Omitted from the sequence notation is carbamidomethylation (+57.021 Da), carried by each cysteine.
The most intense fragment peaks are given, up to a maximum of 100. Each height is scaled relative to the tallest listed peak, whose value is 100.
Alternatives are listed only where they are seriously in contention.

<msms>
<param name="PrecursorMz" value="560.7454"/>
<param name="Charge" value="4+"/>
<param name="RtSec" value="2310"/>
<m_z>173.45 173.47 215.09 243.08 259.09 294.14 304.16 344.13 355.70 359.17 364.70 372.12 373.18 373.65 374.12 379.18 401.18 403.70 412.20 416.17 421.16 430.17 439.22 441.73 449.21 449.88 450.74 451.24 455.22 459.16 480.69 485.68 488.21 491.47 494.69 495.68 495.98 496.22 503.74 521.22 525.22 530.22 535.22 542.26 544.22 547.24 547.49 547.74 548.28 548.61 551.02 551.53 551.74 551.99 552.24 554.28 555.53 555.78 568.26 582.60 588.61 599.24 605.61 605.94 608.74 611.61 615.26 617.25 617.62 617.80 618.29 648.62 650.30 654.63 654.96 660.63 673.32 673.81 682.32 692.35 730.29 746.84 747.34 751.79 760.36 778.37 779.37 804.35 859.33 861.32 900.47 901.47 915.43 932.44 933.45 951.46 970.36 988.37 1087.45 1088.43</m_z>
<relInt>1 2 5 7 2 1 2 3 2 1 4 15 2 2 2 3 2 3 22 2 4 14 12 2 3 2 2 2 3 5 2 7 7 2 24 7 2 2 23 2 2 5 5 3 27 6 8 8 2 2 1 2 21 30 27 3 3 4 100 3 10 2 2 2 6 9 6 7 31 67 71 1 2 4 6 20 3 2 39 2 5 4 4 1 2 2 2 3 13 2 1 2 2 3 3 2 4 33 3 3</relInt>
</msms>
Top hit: EMESRDEEVEEARQSCQK, 0.99
Mods: only the fixed ones
Formula: C86H142N28O38S2
Bonds covered: 12 of 17
Protein: Unconventional myosin-XVIIIa (Myo18a, Q9JMH9)
Position in protein: 1585-1602
Order taken from the database: E1-M2, Q14-K18
Annotated peaks: b2-H2O (243.08), internal EE (259.09), internal SRD (359.17), b3-H2O (372.12), y9^3+ (379.18), internal RDE (401.18), y6^2+ (403.70), y10^3+ (412.20), b7-H2O^2+ (430.17), y7^2+ (439.22), y11^3+ (455.22), b4-H2O (459.16), internal ESRD (488.21), b8-H2O^2+ (494.69), y8^2+ (503.74), internal RDEE (530.22), b9-H2O^2+ (544.22), y9^2+ (568.26), y14^3+ (588.61), b10-H2O^2+ (608.74), b5-H2O (615.26), y15^3+ (617.62), y10^2+ (617.80), y10^2+ isotope (618.29), y5 (650.30), y16^3+ (660.63), y11-H2O^2+ (673.32), y11-NH3^2+ (673.81), y11^2+ (682.32), b6-H2O (730.29), y12^2+ (746.84), y13^2+ (804.35), b7-H2O (859.33), b8-H2O (988.37), b9-H2O (1087.45)

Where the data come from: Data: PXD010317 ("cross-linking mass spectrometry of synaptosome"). Biological source: Mus musculus. Sample details: run type: fraction series; strain: C57BL/6; material: cerebellum; extract: synaptosome fraction; treatment: DSSO cross-linking; fraction: SCX fraction 18. Digest: trypsin. MS instrument: LTQ Orbitrap Elite | fragmentation: CID.